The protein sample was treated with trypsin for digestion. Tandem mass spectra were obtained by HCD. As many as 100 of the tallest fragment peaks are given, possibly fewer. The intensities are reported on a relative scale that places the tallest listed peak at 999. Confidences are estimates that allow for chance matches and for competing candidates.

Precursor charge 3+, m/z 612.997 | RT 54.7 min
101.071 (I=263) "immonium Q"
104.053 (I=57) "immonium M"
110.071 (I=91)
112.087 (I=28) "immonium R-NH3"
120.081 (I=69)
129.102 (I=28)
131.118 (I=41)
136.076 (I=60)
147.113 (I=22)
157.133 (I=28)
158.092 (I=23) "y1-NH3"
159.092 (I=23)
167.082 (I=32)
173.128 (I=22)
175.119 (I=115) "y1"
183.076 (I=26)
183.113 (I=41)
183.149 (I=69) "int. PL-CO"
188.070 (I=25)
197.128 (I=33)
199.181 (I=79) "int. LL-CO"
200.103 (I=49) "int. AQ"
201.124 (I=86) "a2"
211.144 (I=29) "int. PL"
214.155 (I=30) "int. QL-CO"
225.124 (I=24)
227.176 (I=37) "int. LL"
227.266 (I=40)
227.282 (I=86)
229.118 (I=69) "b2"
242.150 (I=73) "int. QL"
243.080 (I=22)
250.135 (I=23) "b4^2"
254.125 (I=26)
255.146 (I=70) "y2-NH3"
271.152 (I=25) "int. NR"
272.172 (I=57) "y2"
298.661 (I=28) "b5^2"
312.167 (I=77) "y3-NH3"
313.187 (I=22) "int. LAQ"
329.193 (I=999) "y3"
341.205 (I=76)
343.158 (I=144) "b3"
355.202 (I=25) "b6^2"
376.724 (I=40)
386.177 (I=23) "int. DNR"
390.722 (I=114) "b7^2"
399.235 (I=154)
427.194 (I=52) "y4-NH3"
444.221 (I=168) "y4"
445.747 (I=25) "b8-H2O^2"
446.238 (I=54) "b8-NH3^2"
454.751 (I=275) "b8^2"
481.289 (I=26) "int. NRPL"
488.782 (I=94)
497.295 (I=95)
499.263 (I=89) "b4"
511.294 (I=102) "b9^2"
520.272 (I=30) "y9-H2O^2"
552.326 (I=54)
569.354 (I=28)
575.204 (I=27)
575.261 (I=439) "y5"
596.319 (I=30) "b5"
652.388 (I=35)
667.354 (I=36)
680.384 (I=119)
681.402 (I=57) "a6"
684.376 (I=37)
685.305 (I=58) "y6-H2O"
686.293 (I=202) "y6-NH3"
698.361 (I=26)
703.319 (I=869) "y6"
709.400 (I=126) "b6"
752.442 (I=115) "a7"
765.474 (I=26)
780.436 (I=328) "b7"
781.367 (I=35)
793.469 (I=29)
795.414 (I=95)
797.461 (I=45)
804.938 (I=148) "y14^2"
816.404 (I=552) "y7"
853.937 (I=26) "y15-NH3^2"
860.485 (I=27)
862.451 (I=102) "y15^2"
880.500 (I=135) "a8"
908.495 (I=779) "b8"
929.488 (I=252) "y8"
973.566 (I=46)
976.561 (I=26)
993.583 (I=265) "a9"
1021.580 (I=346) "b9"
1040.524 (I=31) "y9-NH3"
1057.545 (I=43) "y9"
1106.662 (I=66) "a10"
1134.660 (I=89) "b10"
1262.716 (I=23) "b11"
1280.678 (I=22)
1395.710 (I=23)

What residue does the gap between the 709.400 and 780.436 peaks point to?
That is a gap of 71.036, so it matches alanine (A) (residue mass 71.037).

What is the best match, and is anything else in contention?
LDNRPLAQLLQMDGPR - high, 99%

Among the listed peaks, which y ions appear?
y1, y2, y3, y4, y5, y6, y7, y8, y9, y14 and y15.

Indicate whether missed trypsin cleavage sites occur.
No, none.

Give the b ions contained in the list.
b2, b3, b4, b5, b6, b7, b8, b9, b10 and b11.

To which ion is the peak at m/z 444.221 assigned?
The peak at m/z 444.221 belongs to y4, i.e. the last 4 residues (DGPR), charge 1+.